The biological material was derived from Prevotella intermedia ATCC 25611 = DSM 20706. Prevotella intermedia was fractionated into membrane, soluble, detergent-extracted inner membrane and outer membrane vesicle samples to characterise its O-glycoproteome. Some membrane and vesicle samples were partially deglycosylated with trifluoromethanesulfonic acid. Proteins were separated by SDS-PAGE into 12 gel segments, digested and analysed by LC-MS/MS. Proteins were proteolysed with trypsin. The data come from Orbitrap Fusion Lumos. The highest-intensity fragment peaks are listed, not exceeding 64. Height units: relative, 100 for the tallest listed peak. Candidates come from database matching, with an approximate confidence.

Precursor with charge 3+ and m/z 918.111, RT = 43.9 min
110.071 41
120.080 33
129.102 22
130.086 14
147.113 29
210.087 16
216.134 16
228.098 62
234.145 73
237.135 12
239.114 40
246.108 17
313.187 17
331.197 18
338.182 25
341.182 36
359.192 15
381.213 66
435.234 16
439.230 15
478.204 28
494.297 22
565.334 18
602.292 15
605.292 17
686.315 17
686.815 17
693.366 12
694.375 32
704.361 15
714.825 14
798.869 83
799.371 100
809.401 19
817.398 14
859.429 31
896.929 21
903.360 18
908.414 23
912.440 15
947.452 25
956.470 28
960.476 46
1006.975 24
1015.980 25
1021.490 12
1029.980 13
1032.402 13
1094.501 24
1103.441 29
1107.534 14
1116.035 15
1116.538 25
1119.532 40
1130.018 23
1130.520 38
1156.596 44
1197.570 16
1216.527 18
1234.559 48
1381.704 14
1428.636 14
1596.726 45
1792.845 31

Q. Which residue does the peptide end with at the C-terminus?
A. Lysine, written K.

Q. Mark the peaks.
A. {"y(1) +K": 147.113, "y(2) +S": 234.145, "y(3) +F": 381.213, "y(4) +L": 494.297, "y(5) +A": 565.334, "y(6) +E": 694.375, "y(7) +D": 809.401, "y(8) +F": 956.470, "y(9) +Y": 1119.532, "y(10) +D": 1234.559, "y(11)^2+ +H": 686.315, "y(12) +G": 1428.636, "y(12)^2+": 714.825, "y(14) +PA": 1596.726, "y(14)^2+": 798.869, "y(16) +PV": 1792.845, "y(16)^2+": 896.929, "y(17)^2+ +T": 947.452, "y(18)^2+ +H": 1015.980, "y(20)^2+ +TV": 1116.035, "y(21)^2+ +Y": 1197.570, "b(3) +ASS": 246.108, "b(4) +L": 359.192, "b(8)": 859.429, "b(9) +T": 960.476, "b(11) +PV": 1156.596, "b(14) +PAG": 1381.704, "b(16)^2+ +HD": 817.398, "b(19)^2+ +YFD": 1029.980, "b(20)^2+ +E": 1094.501, "b(21)^2+ +A": 1130.018, "y(1)-H2O": 129.102, "y(1)-NH3": 130.086, "y(2)-H2O": 216.134, "y(18)-H2O^2+": 1006.975, "y(20)-NH3^2+": 1107.534, "b(3)-H2O": 228.098, "b(4)-H2O": 341.182, "b(6)-H2O": 605.292, "b(7)-H2O": 704.361, "a(4)": 331.197, "p-NH3^3+": 912.440, "int VH": 237.135, "int HT": 239.114, "int TVH": 338.182, "int VHTP": 435.234, "int TVHT": 439.230, "int PAGHD": 478.204, "imm(H)": 110.071, "imm(F)": 120.080, "y(11)^2+ iso1": 686.815, "y(14)^2+ iso1": 799.371, "y(20)^2+ iso1": 1116.538, "b(21)^2+ iso1": 1130.520}

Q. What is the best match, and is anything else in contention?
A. ASSLYTVHTPVPAGHDYFDEALFSK (confidence 99%)